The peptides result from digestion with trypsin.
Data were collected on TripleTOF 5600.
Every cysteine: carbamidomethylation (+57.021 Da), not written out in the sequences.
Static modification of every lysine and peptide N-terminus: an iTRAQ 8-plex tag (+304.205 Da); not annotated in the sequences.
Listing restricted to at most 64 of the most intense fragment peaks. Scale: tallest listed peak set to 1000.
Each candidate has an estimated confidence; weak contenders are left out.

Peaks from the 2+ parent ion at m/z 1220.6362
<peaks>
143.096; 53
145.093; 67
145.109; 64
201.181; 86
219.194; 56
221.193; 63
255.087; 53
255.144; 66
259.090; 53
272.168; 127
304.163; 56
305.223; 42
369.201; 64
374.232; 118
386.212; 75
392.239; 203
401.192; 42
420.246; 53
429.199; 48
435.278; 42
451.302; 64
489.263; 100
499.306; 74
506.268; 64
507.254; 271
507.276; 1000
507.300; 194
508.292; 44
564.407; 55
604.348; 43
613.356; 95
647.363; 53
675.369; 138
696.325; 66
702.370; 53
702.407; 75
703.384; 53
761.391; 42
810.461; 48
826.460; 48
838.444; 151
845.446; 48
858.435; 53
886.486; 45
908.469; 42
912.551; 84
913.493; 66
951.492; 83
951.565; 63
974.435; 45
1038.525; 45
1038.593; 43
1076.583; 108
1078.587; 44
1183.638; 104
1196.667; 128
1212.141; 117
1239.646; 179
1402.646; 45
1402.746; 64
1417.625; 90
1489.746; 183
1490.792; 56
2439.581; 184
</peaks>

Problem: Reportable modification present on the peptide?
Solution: No, none.

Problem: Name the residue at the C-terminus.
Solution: Arginine [R].

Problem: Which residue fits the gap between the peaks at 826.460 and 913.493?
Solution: The step is 87.033; serine (S) has residue mass 87.032 and matches it.

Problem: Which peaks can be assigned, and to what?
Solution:
255.144 y2-17
272.168 y2
386.212 y3
392.239 b1
489.263 b2-18
499.306 y4
507.276 b2
647.363 a4
675.369 b4
826.460 y7
913.493 y8
951.492 b6
1038.525 b7

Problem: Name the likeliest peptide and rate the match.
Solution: SDPAYLSYYYSNVNLNPR (99%)

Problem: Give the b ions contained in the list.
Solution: b1, b2, b4, b6 and b7.

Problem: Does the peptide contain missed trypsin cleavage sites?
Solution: No missed sites.